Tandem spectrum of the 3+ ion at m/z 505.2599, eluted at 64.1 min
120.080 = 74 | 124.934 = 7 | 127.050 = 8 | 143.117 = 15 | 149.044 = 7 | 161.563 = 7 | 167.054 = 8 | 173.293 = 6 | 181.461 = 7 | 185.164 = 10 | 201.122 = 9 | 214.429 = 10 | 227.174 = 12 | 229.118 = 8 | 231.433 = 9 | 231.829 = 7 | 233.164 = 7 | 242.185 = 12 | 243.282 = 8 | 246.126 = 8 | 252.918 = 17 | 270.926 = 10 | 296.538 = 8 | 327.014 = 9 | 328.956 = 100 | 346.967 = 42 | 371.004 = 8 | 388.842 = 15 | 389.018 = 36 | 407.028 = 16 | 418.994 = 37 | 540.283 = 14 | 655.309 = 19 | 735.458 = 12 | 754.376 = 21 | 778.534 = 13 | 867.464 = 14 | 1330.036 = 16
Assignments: 540.283 -> y5+ | 655.309 -> y6+ | 754.376 -> y7+ | 867.464 -> y8+ | 120.080 -> Imm-F
Candidates:
- GDFVDILVDGAQHK | high
Modifications: none | Mass error: +0.4 ppm | Backbone bonds with an ion: 4 of 13 | Measured neutral mass: 1512.758 Da

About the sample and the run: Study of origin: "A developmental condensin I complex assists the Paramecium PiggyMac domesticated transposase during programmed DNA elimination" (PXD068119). The sample analysed here came from Paramecium tetraurelia. Proximity-labelled proteins separated in gel; plugs destained, reduced (DTT), alkylated (IAA), trypsin digested, ZipTip desalted; nano-LC C18 98-min gradient on Q Exactive Plus, positive mode, Top20 HCD DDA. The digestion used trypsin.